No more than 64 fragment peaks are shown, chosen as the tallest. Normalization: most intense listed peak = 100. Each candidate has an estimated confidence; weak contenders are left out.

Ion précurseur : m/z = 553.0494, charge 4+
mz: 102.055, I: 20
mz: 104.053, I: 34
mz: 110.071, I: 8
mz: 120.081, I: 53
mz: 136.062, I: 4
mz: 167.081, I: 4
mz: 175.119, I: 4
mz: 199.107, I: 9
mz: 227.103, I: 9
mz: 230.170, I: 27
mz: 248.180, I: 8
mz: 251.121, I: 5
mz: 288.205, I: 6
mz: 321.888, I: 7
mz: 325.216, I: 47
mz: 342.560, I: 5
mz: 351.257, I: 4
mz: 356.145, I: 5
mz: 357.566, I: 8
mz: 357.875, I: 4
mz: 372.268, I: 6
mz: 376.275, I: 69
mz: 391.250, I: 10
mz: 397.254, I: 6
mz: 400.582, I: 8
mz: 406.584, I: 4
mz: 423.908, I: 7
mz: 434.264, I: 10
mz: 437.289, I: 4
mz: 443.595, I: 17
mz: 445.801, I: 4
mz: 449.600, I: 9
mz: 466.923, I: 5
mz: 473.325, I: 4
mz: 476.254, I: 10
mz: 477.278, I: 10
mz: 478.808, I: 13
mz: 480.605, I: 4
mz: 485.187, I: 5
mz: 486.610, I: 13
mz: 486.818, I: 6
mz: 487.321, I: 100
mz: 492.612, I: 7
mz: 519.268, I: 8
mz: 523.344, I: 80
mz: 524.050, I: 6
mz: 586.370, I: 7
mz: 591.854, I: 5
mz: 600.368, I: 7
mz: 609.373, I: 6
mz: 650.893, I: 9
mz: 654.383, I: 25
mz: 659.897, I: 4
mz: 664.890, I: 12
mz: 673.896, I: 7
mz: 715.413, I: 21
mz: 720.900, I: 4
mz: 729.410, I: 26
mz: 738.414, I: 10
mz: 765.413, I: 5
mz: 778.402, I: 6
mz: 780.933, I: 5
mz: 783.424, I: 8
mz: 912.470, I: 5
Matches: {"(+229.16)-K(+229.16)RFT(+79.97)PEEEMFK(+229.16)": 0.99}
PTMs: a TMT 6/10/11-plex tag on the N-terminus, a TMT 6/10/11-plex tag on K1, phosphorylation on T4 and a TMT 6/10/11-plex tag on K11 | Formula: C89[13C]12H161N19[15N]3O28PS | Share of listed intensity explained: 62% | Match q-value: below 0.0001 | Protein match: Ankyrin-2 (Ank2, Q8C8R3) | Taxon: Mus musculus | Neutral mass: 2208.168 Da
Peak assignments: immonium E = 102.055, immonium M = 104.053, immonium F = 120.081, PE-CO internal = 199.107, PE internal = 227.103, intact tag = 230.170, PEE internal = 356.145, b4(3+) = 357.875, b2(2+) = 372.268, y1 = 376.275, b3-NH3(2+) = 437.289, b3(2+) = 445.801, b7(3+) = 476.254, RFT(+79.97) internal = 485.187, b4-H3PO4(2+) = 487.321, b8(3+) = 519.268, y2 = 523.344, b6-H3PO4(2+) = 600.368, y3 = 654.383, b7-H3PO4(2+) = 664.890, b8-H3PO4(2+) = 729.410, y4-H2O = 765.413, b8(2+) = 778.402, y4 = 783.424, y5 = 912.470

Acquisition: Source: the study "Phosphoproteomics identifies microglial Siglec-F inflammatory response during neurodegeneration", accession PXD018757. In terms of species, the sample is from Mus musculus. Sample details: method: TMT labelled, phosphopeptide enrichment, LC-MS/MS. The digestion used trypsin. Acquired with HCD fragmentation.